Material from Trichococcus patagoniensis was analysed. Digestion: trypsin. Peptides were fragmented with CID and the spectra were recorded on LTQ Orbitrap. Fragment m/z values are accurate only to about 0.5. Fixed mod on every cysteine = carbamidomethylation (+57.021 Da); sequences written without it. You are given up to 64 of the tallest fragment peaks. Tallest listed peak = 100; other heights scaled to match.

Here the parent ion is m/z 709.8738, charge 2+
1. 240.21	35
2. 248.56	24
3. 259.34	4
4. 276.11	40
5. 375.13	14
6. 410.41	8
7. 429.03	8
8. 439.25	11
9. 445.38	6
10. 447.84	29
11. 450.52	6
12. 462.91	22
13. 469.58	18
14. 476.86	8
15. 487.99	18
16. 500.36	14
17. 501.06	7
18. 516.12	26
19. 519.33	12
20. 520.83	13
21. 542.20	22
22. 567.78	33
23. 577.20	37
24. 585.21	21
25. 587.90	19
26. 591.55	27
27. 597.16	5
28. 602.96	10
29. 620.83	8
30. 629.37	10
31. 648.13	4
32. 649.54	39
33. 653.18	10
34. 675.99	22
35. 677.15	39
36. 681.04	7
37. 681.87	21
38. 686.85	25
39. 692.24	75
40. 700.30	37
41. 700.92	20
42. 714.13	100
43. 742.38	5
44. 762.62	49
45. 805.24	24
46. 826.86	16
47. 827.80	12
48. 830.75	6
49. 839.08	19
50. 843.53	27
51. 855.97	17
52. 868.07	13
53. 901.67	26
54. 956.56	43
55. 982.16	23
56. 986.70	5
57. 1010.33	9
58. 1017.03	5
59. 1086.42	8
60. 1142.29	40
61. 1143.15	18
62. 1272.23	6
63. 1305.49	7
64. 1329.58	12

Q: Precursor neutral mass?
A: 1417.733 Da; that is (m/z − 1.00728) times 2.

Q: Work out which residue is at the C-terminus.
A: Lysine, i.e. K.

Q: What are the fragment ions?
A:
* 714.13 = y6+
* 956.56 = y8+
* 276.11 = y2+
* 1142.29 = y10+
* 462.91 = b4+
* 700.92 = precursor-H2O++
* 487.99 = y4+
* 1143.15 = y10+ 13C
* 375.13 = y3+
* 653.18 = y11++
* 1305.49 = y11+
* 1272.23 = b11+

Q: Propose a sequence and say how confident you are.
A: LYGEELPELVEK 99%

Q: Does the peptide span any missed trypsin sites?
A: Missed cleavages: none.

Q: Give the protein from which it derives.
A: DNA polymerase III PolC-type (polC, A0A2T5IK89), residues 843 to 854.

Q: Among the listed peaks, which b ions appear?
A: b4 and b11.

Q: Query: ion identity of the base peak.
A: It is y6+ at m/z 714.13: the last 6 residues (PELVEK), charge 1+.